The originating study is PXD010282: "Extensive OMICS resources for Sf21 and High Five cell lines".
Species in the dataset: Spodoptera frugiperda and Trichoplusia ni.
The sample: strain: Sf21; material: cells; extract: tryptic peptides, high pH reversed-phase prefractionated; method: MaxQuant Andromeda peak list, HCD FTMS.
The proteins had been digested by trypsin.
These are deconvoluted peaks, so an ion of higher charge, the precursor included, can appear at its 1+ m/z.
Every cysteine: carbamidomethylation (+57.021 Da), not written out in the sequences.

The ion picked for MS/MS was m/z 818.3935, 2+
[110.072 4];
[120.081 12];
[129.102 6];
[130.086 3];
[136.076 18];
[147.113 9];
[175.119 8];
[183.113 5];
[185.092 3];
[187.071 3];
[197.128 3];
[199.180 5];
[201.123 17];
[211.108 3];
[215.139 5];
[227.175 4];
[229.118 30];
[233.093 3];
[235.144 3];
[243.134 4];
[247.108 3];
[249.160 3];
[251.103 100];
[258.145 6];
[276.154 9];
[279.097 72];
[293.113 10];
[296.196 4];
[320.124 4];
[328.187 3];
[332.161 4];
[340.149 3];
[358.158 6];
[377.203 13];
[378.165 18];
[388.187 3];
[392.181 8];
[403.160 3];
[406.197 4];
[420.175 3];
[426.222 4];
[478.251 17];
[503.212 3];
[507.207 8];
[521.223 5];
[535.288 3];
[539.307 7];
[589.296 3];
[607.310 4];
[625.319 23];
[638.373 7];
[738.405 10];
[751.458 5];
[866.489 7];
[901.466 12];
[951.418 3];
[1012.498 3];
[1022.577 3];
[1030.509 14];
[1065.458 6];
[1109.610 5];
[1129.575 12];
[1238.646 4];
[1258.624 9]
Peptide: DYVEVEYIFTTEK
Match confidence: 99%
Modifications: none
Theoretical neutral mass: 1634.7716 Da
Explained intensity: 78%
Backbone bonds with an ion: 11 of 12
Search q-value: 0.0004
Order taken from the database: D1-Y2
What each peak is: [(120.08, "F immonium"), (129.10, "y1-18"), (130.09, "y1-17"), (136.08, "Y immonium"), (147.11, "y1"), (201.12, "VE-28 internal"), (211.11, "VE-18 internal"), (229.12, "VE internal"), (251.10, "a2"), (258.15, "y2-18"), (276.15, "y2"), (279.10, "b2"), (293.11, "EY internal"), (328.19, "VEV internal"), (340.15, "EVE-18 internal"), (358.16, "EVE internal"), (377.20, "y3"), (378.17, "b3"), (388.19, "EYI-18 internal"), (392.18, "YVE internal"), (406.20, "EYI internal"), (478.25, "y4"), (507.21, "b4"), (521.22, "EVEY internal"), (607.31, "y5-18"), (625.32, "y5"), (738.41, "y6"), (901.47, "y7"), (1012.50, "y8-18"), (1030.51, "y8"), (1129.58, "y9"), (1258.62, "y10")]